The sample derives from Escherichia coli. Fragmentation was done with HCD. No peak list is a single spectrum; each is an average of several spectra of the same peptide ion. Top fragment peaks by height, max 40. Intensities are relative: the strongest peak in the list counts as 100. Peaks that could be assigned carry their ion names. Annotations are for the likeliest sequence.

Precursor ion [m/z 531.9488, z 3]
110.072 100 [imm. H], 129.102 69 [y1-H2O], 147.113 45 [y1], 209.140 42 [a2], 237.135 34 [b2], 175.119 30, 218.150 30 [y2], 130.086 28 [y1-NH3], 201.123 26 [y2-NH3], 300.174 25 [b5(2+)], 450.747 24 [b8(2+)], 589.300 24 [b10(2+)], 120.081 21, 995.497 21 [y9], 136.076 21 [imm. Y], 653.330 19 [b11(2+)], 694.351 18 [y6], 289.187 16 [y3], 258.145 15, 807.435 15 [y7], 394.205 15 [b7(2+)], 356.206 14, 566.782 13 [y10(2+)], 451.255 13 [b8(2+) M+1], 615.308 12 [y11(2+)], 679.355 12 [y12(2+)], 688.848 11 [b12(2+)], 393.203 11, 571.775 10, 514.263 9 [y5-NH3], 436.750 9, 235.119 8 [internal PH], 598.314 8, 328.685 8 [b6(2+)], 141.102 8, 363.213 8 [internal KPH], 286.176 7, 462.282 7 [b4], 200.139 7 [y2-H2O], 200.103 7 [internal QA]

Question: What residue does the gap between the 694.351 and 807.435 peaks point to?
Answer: With a residue mass of 113.084, leucine or isoleucine (L/I) matches the gap of 113.084.

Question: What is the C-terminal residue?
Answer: Lysine, written K.

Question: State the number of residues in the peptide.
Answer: Its length is 14 residues.

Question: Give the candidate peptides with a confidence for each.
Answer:
1) HVKPHGMLYNQAAK, confident

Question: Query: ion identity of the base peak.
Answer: The ion observed at m/z 110.072 is imm. H. It represents the immonium ion of histidine.

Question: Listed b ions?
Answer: b2, b4, b5, b6, b7, b8, b10, b11 and b12.

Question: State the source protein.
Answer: 5-oxoprolinase subunit A (pxpA, P75746), residues 102 to 115.